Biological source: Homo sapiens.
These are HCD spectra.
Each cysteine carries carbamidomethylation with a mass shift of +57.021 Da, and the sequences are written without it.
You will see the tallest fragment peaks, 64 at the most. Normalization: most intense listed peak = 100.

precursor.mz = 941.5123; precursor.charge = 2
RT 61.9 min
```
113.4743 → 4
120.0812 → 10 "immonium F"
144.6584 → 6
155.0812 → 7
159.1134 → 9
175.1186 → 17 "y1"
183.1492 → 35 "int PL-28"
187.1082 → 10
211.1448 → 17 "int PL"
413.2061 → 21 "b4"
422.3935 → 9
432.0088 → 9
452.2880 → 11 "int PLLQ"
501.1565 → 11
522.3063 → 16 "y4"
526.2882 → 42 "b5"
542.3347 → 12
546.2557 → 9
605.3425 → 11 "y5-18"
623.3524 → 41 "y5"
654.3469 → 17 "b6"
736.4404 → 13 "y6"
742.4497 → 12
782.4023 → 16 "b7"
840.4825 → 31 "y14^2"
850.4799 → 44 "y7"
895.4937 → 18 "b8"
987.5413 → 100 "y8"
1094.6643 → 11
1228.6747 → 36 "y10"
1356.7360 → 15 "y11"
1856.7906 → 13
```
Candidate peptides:
1. SDPLLQQIHNITSFIR [99%]
Mods: none
Elemental formula: C84H136N24O25
Calculated mass: 1881.0108 Da
Bonds covered: 11 of 15
Protein's organism: Homo sapiens
Residues whose order the peaks leave open: S1-D2, P3-L4, S13-I15